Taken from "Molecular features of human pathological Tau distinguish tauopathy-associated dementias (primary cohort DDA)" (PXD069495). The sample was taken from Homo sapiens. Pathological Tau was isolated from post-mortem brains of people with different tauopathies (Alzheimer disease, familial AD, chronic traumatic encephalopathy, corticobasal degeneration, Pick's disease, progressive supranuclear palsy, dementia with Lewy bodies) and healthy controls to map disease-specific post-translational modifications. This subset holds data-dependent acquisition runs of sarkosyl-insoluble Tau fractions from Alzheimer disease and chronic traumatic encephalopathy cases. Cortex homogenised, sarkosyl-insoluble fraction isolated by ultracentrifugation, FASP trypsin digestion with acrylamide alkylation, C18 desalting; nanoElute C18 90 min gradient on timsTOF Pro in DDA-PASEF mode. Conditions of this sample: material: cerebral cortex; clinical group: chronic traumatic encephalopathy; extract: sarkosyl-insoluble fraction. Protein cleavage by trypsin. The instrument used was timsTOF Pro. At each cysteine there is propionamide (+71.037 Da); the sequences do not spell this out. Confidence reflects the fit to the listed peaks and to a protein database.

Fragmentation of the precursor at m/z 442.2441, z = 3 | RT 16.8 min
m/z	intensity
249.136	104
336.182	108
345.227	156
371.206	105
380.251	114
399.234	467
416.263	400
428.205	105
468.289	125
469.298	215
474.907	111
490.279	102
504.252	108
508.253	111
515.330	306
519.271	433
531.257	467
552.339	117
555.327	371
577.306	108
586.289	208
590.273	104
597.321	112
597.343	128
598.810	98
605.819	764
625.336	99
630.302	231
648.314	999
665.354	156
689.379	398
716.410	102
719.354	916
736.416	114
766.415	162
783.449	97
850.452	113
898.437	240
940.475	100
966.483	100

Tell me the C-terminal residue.
Arginine, written R.

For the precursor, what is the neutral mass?
In daltons, 1323.710, from (m/z − 1.00728) × 3.

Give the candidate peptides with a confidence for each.
1. KHLEQCVQLR - 99%

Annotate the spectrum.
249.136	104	b2-NH3
336.182	108	unassigned
345.227	156	unassigned
371.206	105	unassigned
380.251	114	unassigned
399.234	467	y3-NH3
416.263	400	y3
428.205	105	unassigned
468.289	125	unassigned
469.298	215	unassigned
474.907	111	unassigned
490.279	102	b4-H2O
504.252	108	unassigned
508.253	111	int HLEQ
515.330	306	y4
519.271	433	b8^2+
531.257	467	unassigned
552.339	117	unassigned
555.327	371	unassigned
577.306	108	unassigned
586.289	208	unassigned
590.273	104	unassigned
597.321	112	unassigned
597.343	128	unassigned
598.810	98	y9^2+
605.819	764	unassigned
625.336	99	unassigned
630.302	231	unassigned
648.314	999	unassigned
665.354	156	unassigned
689.379	398	y5
716.410	102	unassigned
719.354	916	unassigned
736.416	114	unassigned
766.415	162	unassigned
783.449	97	unassigned
850.452	113	unassigned
898.437	240	unassigned
940.475	100	unassigned
966.483	100	unassigned

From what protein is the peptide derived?
Triple functional domain protein (TRIO, O75962), residues 901 to 910.

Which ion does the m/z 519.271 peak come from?
Ion: b8^2+. m/z: 519.271. Corresponds to the first 8 residues (KHLEQCVQ), charge 2+.